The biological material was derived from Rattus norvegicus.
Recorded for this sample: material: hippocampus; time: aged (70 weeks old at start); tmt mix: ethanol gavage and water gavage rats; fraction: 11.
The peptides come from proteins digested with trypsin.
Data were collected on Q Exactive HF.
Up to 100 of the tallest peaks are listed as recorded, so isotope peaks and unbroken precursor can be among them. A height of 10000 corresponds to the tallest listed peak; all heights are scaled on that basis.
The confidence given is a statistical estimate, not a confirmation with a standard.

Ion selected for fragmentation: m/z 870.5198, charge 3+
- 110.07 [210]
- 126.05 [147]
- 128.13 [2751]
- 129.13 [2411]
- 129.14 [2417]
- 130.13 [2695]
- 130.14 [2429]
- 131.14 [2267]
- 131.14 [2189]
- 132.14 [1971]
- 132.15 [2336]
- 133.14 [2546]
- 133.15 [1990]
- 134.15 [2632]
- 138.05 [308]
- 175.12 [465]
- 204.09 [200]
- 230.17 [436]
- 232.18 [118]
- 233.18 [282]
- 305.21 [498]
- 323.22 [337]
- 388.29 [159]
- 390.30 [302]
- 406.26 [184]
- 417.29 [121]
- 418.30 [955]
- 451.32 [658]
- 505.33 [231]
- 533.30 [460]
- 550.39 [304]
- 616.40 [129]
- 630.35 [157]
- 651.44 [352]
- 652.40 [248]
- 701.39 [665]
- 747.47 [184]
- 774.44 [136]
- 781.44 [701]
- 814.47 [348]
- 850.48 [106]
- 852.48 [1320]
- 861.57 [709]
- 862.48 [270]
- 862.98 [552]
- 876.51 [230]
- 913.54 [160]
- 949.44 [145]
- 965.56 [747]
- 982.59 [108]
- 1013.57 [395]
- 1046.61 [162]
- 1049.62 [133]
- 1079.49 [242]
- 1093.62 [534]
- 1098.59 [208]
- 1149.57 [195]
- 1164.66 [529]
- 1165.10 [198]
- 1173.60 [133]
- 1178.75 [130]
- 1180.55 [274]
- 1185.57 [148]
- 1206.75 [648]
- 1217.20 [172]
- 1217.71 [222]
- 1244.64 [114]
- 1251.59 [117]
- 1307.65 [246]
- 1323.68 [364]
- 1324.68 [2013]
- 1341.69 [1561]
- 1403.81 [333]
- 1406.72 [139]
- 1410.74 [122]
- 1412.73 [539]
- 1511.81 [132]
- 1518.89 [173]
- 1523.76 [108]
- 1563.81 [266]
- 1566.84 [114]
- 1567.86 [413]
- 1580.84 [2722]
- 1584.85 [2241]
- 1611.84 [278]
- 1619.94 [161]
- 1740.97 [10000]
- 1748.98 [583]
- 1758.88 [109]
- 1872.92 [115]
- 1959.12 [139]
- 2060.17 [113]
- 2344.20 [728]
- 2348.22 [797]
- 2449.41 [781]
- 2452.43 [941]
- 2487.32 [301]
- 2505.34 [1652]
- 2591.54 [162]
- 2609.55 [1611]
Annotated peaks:
451.32  y1 +K[TMTpro]
550.39  y2 +V
651.44  y3 +T
861.57  y5 +PI
1403.81  y11
982.59  y13²⁺ +QK[TMTpro]
774.44  b5
1206.75  b6 +K[TMTpro]
652.40  b7²⁺ +P
1518.89  b10 +SGA
1619.94  b11 +T
1748.98  b12 +E
1959.12  b14 +PI
2060.17  b15 +T
1178.75  a6
2609.55  parent
305.21  cleaved tag
128.13  reporter ion
129.13  reporter ion
129.14  reporter ion
130.13  reporter ion
130.14  reporter ion
131.14  reporter ion
131.14  reporter ion
132.14  reporter ion
132.15  reporter ion
133.14  reporter ion
133.15  reporter ion
134.15  reporter ion
Assignment: [TMTpro]-GLNGQK[TMTpro]PSGATEPITVK[TMTpro]
Confidence: 90%
Modified residues: a TMTpro tag on the N-terminus, a TMTpro tag on K6 and a TMTpro tag on K17
Chemical formula: C97[13C]21H200N24[15N]6O34
Mass error: +0.2 ppm
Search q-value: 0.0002
Source protein: ELAV-like protein 4 (Elavl4, O09032)
Position in protein: 197-213
Precursor neutral mass: 2608.538 Da
Residues whose order the peaks leave open: G1-G4, S8-A10, P13-I14